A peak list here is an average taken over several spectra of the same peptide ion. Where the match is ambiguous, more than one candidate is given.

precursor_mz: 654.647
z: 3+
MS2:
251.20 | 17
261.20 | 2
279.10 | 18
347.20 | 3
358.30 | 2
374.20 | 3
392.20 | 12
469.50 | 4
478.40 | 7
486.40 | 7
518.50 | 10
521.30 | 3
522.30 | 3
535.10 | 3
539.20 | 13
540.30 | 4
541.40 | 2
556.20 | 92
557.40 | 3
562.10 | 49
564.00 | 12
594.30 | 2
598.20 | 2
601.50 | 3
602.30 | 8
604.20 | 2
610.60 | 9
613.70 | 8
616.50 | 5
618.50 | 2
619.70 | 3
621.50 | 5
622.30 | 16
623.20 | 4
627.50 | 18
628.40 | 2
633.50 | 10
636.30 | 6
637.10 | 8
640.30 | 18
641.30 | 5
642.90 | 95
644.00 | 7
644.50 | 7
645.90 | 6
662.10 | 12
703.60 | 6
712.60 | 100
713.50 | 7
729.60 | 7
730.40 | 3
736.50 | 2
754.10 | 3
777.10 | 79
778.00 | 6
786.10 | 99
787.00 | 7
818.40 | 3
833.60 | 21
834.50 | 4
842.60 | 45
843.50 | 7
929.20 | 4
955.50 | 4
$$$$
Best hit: DYLM[+15.9949]TPVGNPEGADKPNK, near certain
Modified residues: oxidation on M4
Elemental formula: C84H132N22O30S
Calculated monoisotopic mass: 1960.9200 Da
Matched intensity: 60%
Bonds covered: 11 of 17
From protein: Fructose-bisphosphate aldolase (fba1, P36580)
Location: 308-325
Species: Schizosaccharomyces pombe
Peak identities: y2 at 261.20 | y3 at 358.30 | y4 at 486.40 | y9 at 955.50 | y9^2 at 478.40 | y11^2 at 564.00 | y12^2 at 613.70 | y13^2 at 662.10 | y14^2 at 712.60 | y15^2 at 786.10 | y16^2 at 842.60 | y16^3 at 562.10 | b2 at 279.10 | b3 at 392.20 | b4 at 539.20 | b5 at 640.30 | b12^2 at 645.90 | y15-H2O^2 at 777.10 | y16-H2O^2 at 833.60 | b3-H2O at 374.20 | b5-H2O at 622.30 | b7-H2O at 818.40 | a2 at 251.20 | b4 13C at 540.30 | b5-H2O 13C at 623.20 | b5 13C at 641.30

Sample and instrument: The specimen is from Schizosaccharomyces pombe. Fragmentation by CID. Fragment masses are of low resolution, good to about 0.5 m/z.